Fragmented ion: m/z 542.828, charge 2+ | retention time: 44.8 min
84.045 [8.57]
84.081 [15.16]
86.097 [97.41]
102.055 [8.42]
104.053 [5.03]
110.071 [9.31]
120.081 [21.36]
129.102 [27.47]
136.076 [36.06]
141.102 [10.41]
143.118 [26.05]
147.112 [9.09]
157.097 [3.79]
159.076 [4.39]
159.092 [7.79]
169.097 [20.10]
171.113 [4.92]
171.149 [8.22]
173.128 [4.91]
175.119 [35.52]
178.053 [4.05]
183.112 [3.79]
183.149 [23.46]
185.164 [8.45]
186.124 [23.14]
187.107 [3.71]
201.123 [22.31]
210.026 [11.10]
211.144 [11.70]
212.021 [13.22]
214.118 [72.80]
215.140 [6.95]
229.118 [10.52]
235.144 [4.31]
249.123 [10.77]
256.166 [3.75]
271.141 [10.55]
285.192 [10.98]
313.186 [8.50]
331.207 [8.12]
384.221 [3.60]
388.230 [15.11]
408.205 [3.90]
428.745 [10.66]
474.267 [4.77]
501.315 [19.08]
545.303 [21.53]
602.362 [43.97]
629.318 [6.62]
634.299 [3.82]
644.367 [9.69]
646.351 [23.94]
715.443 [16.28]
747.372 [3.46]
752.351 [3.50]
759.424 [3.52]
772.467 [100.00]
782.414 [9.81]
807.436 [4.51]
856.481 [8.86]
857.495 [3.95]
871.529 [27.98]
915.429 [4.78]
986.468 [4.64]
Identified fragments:
ion	m/z
y1+ +R	175.119
y4+ +AAA	388.230
y5+ +L	501.315
y6+ +T	602.362
y7+ +L	715.443
y8+ +G	772.467
y9+ +V	871.529
b3+ +GGV	214.118
b4+ +V	313.186
a3+	186.124
a4+	285.192
internal GV-CO	129.102
internal GL-CO	143.118
internal GV	157.097
internal GL	171.113
internal LT	215.140
internal GVV	256.166
imm L/I	86.097
What it could be:
* GGVVGLTLAAAR | firm, 99%
PTMs: none
Elemental formula: C47H85N15O14
Matched intensity: 55%
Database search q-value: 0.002
Observed mass: 1083.641 Da
Order taken from the database: G1-V3

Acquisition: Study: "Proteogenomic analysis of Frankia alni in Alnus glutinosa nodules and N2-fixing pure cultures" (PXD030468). Material from Frankia alni was analysed. Sample conditions: strain: ACN14a. Proteolysis was carried out with trypsin. Spectra from Q Exactive HF.